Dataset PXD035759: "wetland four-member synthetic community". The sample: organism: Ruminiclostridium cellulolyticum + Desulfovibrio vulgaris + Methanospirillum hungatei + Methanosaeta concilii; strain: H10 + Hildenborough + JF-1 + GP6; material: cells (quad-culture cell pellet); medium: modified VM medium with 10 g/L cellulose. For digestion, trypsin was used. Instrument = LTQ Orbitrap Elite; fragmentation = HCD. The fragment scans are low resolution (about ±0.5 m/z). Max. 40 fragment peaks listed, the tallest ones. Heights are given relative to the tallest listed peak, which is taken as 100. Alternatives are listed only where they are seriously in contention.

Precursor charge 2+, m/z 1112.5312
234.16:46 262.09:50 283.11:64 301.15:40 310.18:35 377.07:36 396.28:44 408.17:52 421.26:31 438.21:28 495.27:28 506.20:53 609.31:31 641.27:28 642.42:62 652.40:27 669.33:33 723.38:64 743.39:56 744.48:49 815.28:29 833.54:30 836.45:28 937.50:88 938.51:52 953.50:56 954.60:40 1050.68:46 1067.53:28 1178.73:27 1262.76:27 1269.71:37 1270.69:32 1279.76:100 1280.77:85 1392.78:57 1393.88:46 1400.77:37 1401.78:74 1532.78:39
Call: NFDEYYITQITLNNSNFK (prob. 0.99)
Formula: C101H146N24O33
Monoisotopic mass: 2223.0484 Da
Precursor mass error: -0.3 ppm
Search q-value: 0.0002
Species: Ruminiclostridium cellulolyticum
Order not fixed by the main ion series: N1-F2, N16-K18
Explained peaks: 234.16 -> a2, 262.09 -> b2, 377.07 -> b3, 408.17 -> y3, 495.27 -> y4, 506.20 -> b4, 609.31 -> y5, 641.27 -> a5, 652.40 -> b5-NH3, 669.33 -> b5, 723.38 -> y6, 815.28 -> b6-NH3, 836.45 -> y7, 937.50 -> y8, 938.51 -> y8 isotope, 1050.68 -> y9, 1178.73 -> y10, 1262.76 -> y11-NH3, 1279.76 -> y11, 1280.77 -> y11 isotope, 1392.78 -> y12, 1393.88 -> y12 isotope